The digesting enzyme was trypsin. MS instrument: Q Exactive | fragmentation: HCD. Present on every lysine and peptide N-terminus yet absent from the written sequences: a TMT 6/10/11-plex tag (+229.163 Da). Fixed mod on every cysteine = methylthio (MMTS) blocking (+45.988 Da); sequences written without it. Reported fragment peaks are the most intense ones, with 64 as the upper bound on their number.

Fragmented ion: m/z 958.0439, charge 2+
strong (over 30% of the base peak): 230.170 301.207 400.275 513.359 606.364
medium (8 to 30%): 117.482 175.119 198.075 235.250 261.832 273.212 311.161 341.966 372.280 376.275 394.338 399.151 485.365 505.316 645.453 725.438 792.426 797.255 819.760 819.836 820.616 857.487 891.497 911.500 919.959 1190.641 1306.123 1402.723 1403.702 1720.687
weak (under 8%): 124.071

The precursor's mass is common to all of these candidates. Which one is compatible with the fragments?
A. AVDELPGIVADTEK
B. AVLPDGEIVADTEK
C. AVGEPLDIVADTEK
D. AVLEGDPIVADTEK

Answer: B (AVLPDGEIVADTEK). The number of matched b and y ions is 8 for A, 12 for B, 8 for C and 10 for D.

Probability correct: 0.99
Identified fragments: 376.275 y1+ +K, 505.316 y2+ +E, 606.364 y3+ +T, 792.426 y5+ +AD, 891.497 y6+ +V, 1190.641 y9+ +GEI, 1402.723 y11+ +PD, 301.207 b1+ +A, 400.275 b2+ +V, 513.359 b3+ +L, 725.438 b5+ +PD, 911.500 b7+ +GE, 273.212 a1+, 372.280 a2+, 485.365 a3+, 399.151 int(PDGE), 230.170 whole tag